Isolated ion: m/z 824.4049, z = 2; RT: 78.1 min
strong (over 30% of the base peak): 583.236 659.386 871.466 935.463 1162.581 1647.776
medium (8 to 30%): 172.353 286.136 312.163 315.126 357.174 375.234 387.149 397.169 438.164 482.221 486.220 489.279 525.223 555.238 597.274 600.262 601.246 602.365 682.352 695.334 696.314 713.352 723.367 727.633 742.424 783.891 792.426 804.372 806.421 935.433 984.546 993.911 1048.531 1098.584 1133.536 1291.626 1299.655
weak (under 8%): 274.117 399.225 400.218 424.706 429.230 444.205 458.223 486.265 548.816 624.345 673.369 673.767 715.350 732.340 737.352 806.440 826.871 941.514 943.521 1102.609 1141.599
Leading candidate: ADVAENIEM(ox)GINSIR [very strong]
Calculated monoisotopic mass: 1646.7934 Da | Precursor error: +1.1 ppm | Share of listed intensity explained: 59% | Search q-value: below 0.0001 | Taxon: Schizosaccharomyces pombe | Neutral mass: 1646.795 Da | Stretches of unproven order: A1-V3, S13-R15
Marked peaks: 286.136 -> b3, 357.174 -> b4, 375.234 -> y3, 458.223 -> a5, 486.220 -> b5, 489.279 -> y4, 583.236 -> b6-NH3, 600.262 -> b6, 602.365 -> y5, 659.386 -> y6, 695.334 -> b7-H2O, 696.314 -> b7-NH3, 713.352 -> b7, 742.424 -> y7-CH4SO, 806.421 -> y7, 871.466 -> y8-CH4SO, 935.463 -> y8, 984.546 -> y9-CH4SO, 1048.531 -> y9, 1098.584 -> y10-CH4SO, 1162.581 -> y10, 1291.626 -> y11

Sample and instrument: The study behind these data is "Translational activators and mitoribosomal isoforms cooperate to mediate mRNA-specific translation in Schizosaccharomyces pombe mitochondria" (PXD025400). The material is from Schizosaccharomyces pombe 927. Recorded for this sample: material: mitochondria; extract: anti-cMyc immunoprecipitate. The protein sample was treated with trypsin for digestion. Data acquired on timsTOF Pro.